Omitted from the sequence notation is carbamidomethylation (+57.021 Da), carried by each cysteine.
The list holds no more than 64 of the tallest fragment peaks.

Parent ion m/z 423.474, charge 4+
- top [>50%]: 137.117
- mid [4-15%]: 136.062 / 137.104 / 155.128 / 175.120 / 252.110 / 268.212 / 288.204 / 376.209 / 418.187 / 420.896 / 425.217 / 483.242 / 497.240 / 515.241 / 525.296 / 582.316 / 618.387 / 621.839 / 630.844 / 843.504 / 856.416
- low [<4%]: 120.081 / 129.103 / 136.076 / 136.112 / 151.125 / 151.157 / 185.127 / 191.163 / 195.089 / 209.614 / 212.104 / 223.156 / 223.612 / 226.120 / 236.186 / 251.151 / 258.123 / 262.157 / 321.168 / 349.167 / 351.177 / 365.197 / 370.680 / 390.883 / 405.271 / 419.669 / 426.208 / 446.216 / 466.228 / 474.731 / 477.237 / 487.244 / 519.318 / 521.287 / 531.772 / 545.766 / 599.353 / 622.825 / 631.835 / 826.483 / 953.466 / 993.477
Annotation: y1 +K[Label:13C(6)15N(2)] (155.128), y2 +L (268.212), y3 +H (405.271), y4 +N (519.318), y5 +V (618.387), y7 +PQ (843.504), b2 +VK[Label:13C(6)15N(2)] (236.186), y1-18 (137.117), y7-17 (826.483), y8-17 (993.477), y8-17^2+ (497.240), y9-98^2+ (525.296), y11-98^2+ (582.316), y12-98^2+ (630.844), PGG internal (212.104), GGH internal (252.110), PGGH internal (349.167), VNH internal (351.177), NHL internal (365.197), PPGGH internal (446.216)
Proposed sequence: VK[Label:13C(6)15N(2)]PPGGHS[Phospho]PQVNHLK[Label:13C(6)15N(2)]
Confidence in the match: secure, 99%
Other possibilities: none close

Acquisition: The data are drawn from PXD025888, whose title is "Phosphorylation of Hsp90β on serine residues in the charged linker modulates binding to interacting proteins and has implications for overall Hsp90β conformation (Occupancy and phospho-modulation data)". Sample origin: Homo sapiens. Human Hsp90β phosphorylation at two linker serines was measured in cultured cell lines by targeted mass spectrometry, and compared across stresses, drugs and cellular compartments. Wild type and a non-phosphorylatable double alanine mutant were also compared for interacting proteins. Spectrometer: Orbitrap Fusion.